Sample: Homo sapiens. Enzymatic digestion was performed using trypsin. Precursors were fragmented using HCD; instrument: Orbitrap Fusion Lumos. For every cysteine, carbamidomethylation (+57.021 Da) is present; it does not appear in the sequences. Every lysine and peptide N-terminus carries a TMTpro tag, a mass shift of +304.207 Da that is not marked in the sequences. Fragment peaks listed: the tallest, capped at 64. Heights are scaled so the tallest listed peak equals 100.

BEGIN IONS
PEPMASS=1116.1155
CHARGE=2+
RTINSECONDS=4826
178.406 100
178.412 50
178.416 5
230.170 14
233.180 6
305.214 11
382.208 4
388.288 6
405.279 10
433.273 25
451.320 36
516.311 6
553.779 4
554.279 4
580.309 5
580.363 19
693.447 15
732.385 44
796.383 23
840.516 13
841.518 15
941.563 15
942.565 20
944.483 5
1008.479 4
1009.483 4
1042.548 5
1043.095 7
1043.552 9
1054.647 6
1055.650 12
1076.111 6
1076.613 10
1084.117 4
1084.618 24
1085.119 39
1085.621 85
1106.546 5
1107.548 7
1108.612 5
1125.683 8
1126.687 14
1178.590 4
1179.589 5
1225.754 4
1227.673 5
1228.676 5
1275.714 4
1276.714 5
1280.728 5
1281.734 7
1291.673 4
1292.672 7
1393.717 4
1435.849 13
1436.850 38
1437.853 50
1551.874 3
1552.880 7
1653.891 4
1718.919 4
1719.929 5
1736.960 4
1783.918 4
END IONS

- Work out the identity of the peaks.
  451.320 y1 +K, 580.363 y2 +E, 693.447 y3 +L, 840.516 y4 +F, 941.563 y5 +T, 1054.647 y6 +L, 1125.683 y7 +A, 1435.849 y10 +PNV, 433.273 b1 +Q, 580.309 b2 +M(ox), 796.383 b4 +TD, 1106.546 b7 +PNV, 516.311 b2-CH4SO, 732.385 b4-CH4SO, 1042.548 b7-CH4SO, 405.279 a1, 1084.117 parent-CH4SO++, 382.208 PNVA internal, 305.214 intact tag, 1107.548 b7 iso1

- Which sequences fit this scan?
  QM(ox)TDPNVALTFLEK (0.99)

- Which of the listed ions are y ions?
  y1, y2, y3, y4, y5, y6, y7 and y10.

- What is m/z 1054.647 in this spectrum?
  The ion y6 gives the peak at m/z 1054.647; it corresponds to the last 6 residues (LTFLEK), charge 1+.